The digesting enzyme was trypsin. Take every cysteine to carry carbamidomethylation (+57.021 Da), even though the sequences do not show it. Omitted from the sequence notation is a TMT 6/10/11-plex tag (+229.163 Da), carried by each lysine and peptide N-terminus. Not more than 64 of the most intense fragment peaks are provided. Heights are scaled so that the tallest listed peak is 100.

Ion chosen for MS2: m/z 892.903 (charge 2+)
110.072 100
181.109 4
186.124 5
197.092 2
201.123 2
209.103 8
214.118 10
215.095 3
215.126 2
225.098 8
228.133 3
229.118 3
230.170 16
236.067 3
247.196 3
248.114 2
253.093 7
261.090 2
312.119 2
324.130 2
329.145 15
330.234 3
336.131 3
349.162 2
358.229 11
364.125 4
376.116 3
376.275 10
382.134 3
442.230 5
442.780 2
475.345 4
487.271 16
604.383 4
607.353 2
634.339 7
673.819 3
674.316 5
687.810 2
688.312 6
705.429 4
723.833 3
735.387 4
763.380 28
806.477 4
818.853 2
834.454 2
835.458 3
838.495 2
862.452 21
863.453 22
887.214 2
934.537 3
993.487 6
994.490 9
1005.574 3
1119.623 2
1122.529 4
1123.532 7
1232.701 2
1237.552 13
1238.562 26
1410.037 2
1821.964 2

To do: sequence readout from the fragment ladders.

Precursor m/z 892.903 at 2+ works out to 1783.791 Da neutral mass.

b series from the N-terminal end, starting value H+ (1.007):
b1 358.229: +357.222 = Q with the terminal +229.16
b2 487.271: +129.042 = E
b3 634.339: +147.068 = F
b4 763.380: +129.041 = E
b5 862.452: +99.072 = V
b6 993.487: +131.035 = M
b7 1122.529: +129.042 = E
b8 1237.552: +115.023 = D
Last b ion to whole peptide (MH+, less water): 529.24 = unidentified residues

Reading, N- to C-terminus: QEFEVMED[gap 529.24] (unresolved stretches are given as masses).

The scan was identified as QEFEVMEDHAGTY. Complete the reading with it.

HAGTY accounts for the 529.24 gap (calc. 529.228).
Calculated mass 1783.793 Da; observed 1783.791 Da.

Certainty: 0.99
Assigned peaks:
b1: 358.229
b2: 487.271
b3: 634.339
b4: 763.380
b5: 862.452
b6: 993.487
b7: 1122.529
b8: 1237.552
b9++: 687.810
a1: 330.234
a4: 735.387
a5: 834.454
int. HA-CO: 181.109
int. EV-CO: 201.123
int. HA: 209.103
int. DH-CO: 225.098
int. EV: 229.118
int. DH: 253.093
int. ME: 261.090
int. DHA: 324.130
int. EDH-H2O: 364.125
int. MED: 376.116
int. EDH: 382.134
immonium H: 110.072
tag ion: 230.170
b5 isotope: 863.453